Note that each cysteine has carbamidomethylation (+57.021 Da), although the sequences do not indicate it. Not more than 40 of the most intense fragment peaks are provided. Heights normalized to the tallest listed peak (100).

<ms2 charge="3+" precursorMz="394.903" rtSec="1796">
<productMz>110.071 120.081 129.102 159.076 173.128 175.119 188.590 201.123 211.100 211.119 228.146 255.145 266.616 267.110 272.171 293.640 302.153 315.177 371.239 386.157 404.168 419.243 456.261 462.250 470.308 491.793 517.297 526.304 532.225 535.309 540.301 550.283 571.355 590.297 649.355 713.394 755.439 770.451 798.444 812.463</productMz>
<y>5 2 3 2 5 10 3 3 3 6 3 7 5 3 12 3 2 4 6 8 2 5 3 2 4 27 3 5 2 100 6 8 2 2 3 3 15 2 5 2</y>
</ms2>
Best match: LSARPSTVVPR - 0.99
Modifications: none
Theoretical neutral mass: 1181.6881 Da
Matched intensity: 70%
Cleavages seen: 8 of 10
Protein: Killer cell immunoglobulin-like receptor 3DL2 (KIR3DL2, P43630)
Residues: 31-41
Species: Homo sapiens
Neutral mass: 1181.687 Da
What each peak is: int SA (159.076); a2 (173.128); y1 (175.119); b2 (201.123); int AR (228.146); y2-NH3 (255.145); y2 (272.171); int SAR (315.177); y3 (371.239); y4 (470.308); y9(2+) (491.793); y10-H2O(2+) (526.304); y10(2+) (535.309); y5 (571.355); b7 (713.394); y7 (755.439); b8 (812.463)

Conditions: The origin of the sample is Homo sapiens. Note that fragmentation was by HCD.